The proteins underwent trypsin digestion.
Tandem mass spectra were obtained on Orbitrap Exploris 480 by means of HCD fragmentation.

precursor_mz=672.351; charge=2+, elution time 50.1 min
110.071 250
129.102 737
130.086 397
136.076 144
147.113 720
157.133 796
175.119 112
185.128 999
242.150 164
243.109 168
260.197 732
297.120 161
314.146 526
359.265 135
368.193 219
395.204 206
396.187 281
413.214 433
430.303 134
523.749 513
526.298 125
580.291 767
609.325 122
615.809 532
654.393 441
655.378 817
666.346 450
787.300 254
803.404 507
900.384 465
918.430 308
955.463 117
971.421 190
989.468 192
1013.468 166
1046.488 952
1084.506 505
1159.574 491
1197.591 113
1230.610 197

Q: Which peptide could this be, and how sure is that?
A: IALGADHGGYELK
Chance of being right: 0.99

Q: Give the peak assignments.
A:
110.071,H immonium
129.102,y1-H2O
130.086,y1-NH3
136.076,Y immonium
147.113,y1
157.133,a2
185.128,b2
242.150,internal ALG
260.197,y2
368.193,b8 2+
523.749,y10 2+
580.291,y11 2+
609.325,y5
615.809,y12 2+
666.346,y6
803.404,y7
918.430,y8
955.463,b10
989.468,y9
1046.488,y10
1084.506,b11
1159.574,y11
1197.591,b12
1230.610,y12

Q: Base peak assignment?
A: m/z 185.128 = b2; the first 2 residues (IA), charge 1+.